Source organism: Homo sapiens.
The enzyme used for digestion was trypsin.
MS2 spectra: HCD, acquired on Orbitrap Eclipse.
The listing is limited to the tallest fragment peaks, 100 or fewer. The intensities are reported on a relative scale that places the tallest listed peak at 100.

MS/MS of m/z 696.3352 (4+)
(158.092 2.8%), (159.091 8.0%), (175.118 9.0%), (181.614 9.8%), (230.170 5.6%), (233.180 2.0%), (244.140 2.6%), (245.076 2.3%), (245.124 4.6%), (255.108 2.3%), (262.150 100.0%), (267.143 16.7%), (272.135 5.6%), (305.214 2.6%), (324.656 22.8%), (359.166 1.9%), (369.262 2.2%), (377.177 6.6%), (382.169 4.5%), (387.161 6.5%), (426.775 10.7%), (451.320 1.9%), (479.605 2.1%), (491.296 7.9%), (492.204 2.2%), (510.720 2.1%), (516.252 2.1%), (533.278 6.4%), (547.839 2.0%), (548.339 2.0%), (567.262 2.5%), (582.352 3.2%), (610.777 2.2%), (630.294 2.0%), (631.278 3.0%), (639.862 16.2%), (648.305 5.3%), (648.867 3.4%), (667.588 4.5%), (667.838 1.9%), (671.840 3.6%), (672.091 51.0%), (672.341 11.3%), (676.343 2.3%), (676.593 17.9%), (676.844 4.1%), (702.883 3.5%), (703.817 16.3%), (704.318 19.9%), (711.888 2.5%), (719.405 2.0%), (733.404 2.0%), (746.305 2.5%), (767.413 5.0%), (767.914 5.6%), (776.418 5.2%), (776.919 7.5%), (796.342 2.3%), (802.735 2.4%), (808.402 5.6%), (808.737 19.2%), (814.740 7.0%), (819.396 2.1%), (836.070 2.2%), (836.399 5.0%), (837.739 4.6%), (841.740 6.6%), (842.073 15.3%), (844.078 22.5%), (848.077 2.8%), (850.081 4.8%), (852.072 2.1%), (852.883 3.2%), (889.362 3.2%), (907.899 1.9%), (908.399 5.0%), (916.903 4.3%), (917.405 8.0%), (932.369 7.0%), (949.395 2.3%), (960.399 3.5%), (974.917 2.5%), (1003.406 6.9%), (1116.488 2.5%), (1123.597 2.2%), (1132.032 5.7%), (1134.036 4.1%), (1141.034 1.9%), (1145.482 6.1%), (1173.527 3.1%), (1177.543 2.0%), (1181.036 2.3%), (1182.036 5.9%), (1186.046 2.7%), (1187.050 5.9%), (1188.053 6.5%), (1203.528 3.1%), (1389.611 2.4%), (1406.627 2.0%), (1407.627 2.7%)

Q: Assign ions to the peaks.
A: 175.118 [y1+ +R], 262.150 [y2+ +S], 377.177 [y3+ +D], 533.278 [y4+ +R], 267.143 [y4++], 648.305 [y5+ +D], 324.656 [y5++], 382.169 [y6++ +D], 949.395 [y8+ +GE], 510.720 [y9++ +A], 567.262 [y10++ +L], 610.777 [y11++ +S], 1406.627 [y12+ +W], 703.817 [y12++], 369.262 [b1++ +[+304.2071]-K[+304.2071]], 426.775 [b2++ +D], 491.296 [b3++ +E], 547.839 [b4++ +L], 158.092 [y1-NH3+], 244.140 [y2-H2O+], 245.124 [y2-NH3+], 359.166 [y3-H2O+], 516.252 [y4-NH3+], 630.294 [y5-H2O+], 631.278 [y5-NH3+], 746.305 [y6-NH3+], 932.369 [y8-NH3+], 1003.406 [y9-NH3+], 1116.488 [y10-NH3+], 1203.528 [y11-NH3+], 1389.611 [y12-NH3+], 916.903 [y16-H3PO4++], 582.352 [b5-H3PO4++], 639.862 [b6-H3PO4++], 776.418 [b8-H3PO4++], 671.840 [parent-H3PO4++++], 245.076 [internal-DE], 272.135 [internal-DR], 387.161 [internal-DDR], 159.091 [imm. W], 305.214 [tag ion], 548.339 [b4++ isotope], 704.318 [y12++ isotope], 776.919 [b8-H3PO4++ isotope], 917.405 [y16-H3PO4++ isotope], 1407.627 [y12+ isotope]

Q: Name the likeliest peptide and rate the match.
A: [+304.2071]-K[+304.2071]DELS[+79.9663]DWSLAGEDDRDSR (0.99)

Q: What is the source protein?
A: RNA-binding protein FXR1 (FXR1, P51114), residues 416 to 433.

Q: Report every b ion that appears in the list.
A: b1, b2, b3 and b4.